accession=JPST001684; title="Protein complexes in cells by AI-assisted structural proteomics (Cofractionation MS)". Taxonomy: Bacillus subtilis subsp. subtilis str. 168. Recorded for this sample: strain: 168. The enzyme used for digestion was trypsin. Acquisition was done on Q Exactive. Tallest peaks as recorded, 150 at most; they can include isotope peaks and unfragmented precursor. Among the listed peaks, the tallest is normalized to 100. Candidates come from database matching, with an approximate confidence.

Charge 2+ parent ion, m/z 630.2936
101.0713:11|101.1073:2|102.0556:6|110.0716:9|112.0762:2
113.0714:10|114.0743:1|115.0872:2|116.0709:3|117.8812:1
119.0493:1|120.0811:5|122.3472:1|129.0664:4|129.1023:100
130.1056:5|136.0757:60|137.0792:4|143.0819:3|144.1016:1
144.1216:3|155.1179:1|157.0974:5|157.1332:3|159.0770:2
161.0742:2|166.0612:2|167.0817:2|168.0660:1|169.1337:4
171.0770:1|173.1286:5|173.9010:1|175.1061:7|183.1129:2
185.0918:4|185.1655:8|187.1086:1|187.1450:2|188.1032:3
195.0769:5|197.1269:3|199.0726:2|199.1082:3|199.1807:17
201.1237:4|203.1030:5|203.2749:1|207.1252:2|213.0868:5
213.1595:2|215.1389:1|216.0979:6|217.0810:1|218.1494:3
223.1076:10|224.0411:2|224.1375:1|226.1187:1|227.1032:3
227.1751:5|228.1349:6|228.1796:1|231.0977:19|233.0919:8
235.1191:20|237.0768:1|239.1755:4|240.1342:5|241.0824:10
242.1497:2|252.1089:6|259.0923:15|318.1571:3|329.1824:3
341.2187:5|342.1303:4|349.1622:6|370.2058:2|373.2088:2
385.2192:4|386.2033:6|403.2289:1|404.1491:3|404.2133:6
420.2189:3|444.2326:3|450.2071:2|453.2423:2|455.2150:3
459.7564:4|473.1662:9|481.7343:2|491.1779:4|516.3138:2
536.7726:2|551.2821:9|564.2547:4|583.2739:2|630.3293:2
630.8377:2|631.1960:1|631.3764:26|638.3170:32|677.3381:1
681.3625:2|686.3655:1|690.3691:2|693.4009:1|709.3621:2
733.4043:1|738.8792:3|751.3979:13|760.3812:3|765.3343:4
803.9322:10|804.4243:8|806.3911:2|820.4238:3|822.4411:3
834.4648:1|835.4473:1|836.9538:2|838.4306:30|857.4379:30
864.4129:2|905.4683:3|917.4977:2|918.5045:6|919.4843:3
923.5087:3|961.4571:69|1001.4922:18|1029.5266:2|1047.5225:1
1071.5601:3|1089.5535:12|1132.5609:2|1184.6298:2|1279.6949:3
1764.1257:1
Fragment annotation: y2 218.1494; y4 404.2133; y5 551.2821; y6 638.3170; y7 751.3979; y8 838.4306; y9 1001.4922; b2 259.0923; y1-18 129.1023; y2-17 201.1237; y4-18 386.2033; y8-18 820.4238; b2-18 241.0824; b3-18 404.1491; b4-18 491.1779; a1 102.0556; a2 231.0977; K immonium 101.1073; F immonium 120.0811; Y immonium 136.0757; y1-18 M+1 130.1056; Y immonium M+1 137.0792
First choice: EEYSLSFEGAK
Match probability: 0.99
Modifications: none | Molecular formula: C56H82N12O21 | Theoretical neutral mass: 1258.5717 Da | Mass error: +0.7 ppm | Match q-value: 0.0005 | Protein match: Chromosome partition protein Smc (smc, P51834) | Species: Bacillus subtilis | Observed mass: 1258.573 Da | Order not shown by the fragments: E8-G9, A10-K11